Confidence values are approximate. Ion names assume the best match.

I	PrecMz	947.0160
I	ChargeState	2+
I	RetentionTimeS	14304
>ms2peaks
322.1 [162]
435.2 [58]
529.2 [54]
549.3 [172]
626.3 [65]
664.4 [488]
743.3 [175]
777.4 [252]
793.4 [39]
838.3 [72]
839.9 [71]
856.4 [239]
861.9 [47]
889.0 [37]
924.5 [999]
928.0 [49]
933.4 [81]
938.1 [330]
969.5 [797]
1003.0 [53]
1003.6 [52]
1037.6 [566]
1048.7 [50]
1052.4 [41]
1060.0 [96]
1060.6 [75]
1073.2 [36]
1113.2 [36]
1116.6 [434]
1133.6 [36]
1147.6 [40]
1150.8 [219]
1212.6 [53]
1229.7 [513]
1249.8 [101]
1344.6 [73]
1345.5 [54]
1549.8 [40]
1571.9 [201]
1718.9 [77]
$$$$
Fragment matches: 322.1 (y2+ +FR), 435.2 (y3+ +I), 549.3 (y4+ +N), 664.4 (y5+ +D), 777.4 (y6+ +I), 924.5 (y7+ +F), 1037.6 (y8+ +I), 1150.8 (y9+ +L), 1249.8 (y10+ +V), 1549.8 (y13+ +GQD), 839.9 (y14++ +E), 529.2 (b5+), 743.3 (b7+ +DV), 856.4 (b8+ +L), 969.5 (b9+ +I), 1116.6 (b10+ +F), 1229.7 (b11+ +I), 1344.6 (b12+ +D), 1571.9 (b14+ +NI), 1718.9 (b15+ +F), 1133.6 (y9-NH3+), 626.3 (b6-H2O+), 838.3 (b8-H2O+), 1212.6 (b11-NH3+), 938.1 (parent-H2O++), 1345.5 (b12+ 13C)
Sequences that fit:
- DVEGQDVLIFIDNIFR (very high)
Modified residues: none | Elemental formula: C86H133N21O27 | Theoretical neutral mass: 1891.9680 Da | Bonds covered: 13 of 15 | Source protein: ATP synthase subunit beta (atpD, S7TQ28) | Taxon: Desulfococcus multivorans | Measured neutral mass: 1892.017 Da

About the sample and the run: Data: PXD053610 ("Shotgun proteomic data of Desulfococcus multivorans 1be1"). The sample originates from Desulfococcus multivorans DSM 2059. Sample conditions: strain: 1be1 (DSM 2059); material: cells; extract: whole-cell lysate, tryptic digest (soluble proteins, shotgun). Protein digestion was performed with trypsin. Which instrument? Bruker Daltonics amaZon series. Fragment masses are of low resolution, good to about 0.5 m/z.